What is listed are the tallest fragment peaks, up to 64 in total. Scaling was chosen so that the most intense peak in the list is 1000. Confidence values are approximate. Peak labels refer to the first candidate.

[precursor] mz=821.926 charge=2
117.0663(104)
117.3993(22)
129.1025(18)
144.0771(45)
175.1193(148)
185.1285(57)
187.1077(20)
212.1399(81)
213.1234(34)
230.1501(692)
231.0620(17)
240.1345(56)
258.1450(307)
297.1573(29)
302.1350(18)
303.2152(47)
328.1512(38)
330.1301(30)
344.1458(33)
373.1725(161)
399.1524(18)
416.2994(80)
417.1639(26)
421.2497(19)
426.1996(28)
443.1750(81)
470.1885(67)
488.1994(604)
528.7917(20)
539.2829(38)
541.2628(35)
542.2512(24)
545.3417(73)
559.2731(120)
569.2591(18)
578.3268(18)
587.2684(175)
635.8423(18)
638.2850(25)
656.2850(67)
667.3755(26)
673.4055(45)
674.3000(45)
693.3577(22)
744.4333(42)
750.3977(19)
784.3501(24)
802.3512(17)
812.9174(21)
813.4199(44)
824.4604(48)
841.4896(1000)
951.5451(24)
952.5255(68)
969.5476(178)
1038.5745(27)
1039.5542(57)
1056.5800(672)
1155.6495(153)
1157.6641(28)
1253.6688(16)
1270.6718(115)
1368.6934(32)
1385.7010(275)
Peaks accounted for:
ion	m/z
a1	117.0663
y1	175.1193
internal VS	187.1077
a2	230.1501
internal DD	231.0620
b2-H2O	240.1345
b2	258.1450
internal QPA	297.1573
internal DVS	302.1350
y2	303.2152
internal DDV	330.1301
internal LDD	344.1458
b3	373.1725
y3	416.2994
internal DDVS	417.1639
y7++	421.2497
internal PAQE	426.1996
b4-H2O	470.1885
b4	488.1994
y9++	528.7917
internal PAQEL	539.2829
y4	545.3417
a5	559.2731
b5-H2O	569.2591
y10++	578.3268
b5	587.2684
y11++	635.8423
b6-H2O	656.2850
internal PAQELK	667.3755
y5	673.4055
b6	674.3000
y12++	693.3577
y6	744.4333
b7-H2O	784.3501
b7	802.3512
precursor-H2O++	812.9174
y7-NH3	824.4604
y7	841.4896
y8-H2O	951.5451
y8-NH3	952.5255
y8	969.5476
y9-H2O	1038.5745
y9-NH3	1039.5542
y9	1056.5800
y10	1155.6495
y11	1270.6718
y12	1385.7010
Shortlist: {"(cam)-SLDDVSQPAQELKR": "70%"}
Neutral mass: 1641.837 Da

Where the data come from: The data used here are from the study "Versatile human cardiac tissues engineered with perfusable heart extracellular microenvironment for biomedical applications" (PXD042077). Origin (species): Sus scrofa domesticus. Sample conditions: material: decellularized heart extracellular matrix hydrogel. Protease: trypsin. Fragmentation: HCD; instrument: Q Exactive HF.